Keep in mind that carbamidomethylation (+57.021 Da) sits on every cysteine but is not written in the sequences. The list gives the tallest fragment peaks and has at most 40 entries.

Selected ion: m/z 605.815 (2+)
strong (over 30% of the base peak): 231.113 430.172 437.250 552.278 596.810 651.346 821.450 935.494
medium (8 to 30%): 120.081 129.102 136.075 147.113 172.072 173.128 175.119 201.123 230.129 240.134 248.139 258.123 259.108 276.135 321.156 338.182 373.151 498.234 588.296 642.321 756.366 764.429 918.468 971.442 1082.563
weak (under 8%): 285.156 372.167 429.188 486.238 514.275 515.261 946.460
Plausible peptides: {"QFNGIVDVYR": "secure"}
Chemical formula: C55H83N15O16 | Bond coverage: 9 of 9 | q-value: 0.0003 | Precursor neutral mass: 1209.615 Da | Order taken from the database: none
Matched peaks: 175.119: y1 +R, 338.182: y2 +Y, 437.250: y3 +V, 552.278: y4 +D, 651.346: y5 +V, 764.429: y6 +I, 821.450: y7 +G, 935.494: y8 +N, 1082.563: y9 +F, 276.135: b2 +QF, 321.156: y2-NH3, 918.468: y8-NH3, 258.123: b2-H2O, 259.108: b2-NH3, 372.167: b3-H2O, 373.151: b3-NH3, 429.188: b4-H2O, 430.172: b4-NH3, 642.321: b6-NH3, 756.366: b7-H2O, 248.139: a2, 596.810: p-H2O++, 172.072: NG internal, 285.156: NGI internal, 120.081: Imm-F, 136.075: Imm-Y

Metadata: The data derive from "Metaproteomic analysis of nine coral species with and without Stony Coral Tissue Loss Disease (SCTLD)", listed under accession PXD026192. Recorded for this sample: organism: Dichocoenia stokesii; material: coral nubbin (tissue with skeleton). Protein cleavage by trypsin. Instrument | Orbitrap Fusion Lumos.